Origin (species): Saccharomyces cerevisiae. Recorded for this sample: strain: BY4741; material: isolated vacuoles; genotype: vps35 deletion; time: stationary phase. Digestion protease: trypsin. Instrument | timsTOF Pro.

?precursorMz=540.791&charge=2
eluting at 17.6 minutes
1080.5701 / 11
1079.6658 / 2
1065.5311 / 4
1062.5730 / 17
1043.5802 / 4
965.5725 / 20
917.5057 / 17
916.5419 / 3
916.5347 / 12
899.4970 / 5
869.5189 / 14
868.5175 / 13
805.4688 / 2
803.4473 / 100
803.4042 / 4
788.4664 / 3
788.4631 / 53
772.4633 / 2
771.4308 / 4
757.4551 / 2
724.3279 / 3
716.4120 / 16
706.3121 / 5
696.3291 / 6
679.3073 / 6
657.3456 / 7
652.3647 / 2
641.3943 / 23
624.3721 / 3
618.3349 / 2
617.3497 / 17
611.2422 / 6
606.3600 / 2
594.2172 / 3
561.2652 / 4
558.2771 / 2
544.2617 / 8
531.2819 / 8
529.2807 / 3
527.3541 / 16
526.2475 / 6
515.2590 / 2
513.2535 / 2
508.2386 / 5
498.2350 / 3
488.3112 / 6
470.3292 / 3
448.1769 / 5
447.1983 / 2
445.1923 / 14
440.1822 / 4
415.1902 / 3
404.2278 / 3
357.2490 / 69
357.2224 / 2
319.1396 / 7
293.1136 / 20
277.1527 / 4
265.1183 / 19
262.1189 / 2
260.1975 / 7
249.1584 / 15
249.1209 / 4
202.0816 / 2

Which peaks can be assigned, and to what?
260.1975 [y2 +LK], 357.2490 [y3 +P], 470.3292 [y4 +I], 527.3541 [y5 +G], 641.3943 [y6 +N], 788.4664 [y7 +F], 917.5057 [y8 +E], 293.1136 [b2 +YE], 440.1822 [b3 +F], 611.2422 [b5 +NG], 724.3279 [b6 +I], 624.3721 [y6-NH3], 771.4308 [y7-NH3], 899.4970 [y8-H2O], 594.2172 [b5-NH3], 706.3121 [b6-H2O], 265.1183 [a2], 696.3291 [a6], 1080.5701 [prec], 319.1396 [FNG internal]

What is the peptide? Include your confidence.
1. YEFNGIPLK (confident)

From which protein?
Nucleoporin POM152 (POM152, P39685), residues 1178 to 1186.

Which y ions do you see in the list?
y2, y3, y4, y5, y6, y7 and y8.

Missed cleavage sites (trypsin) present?
No.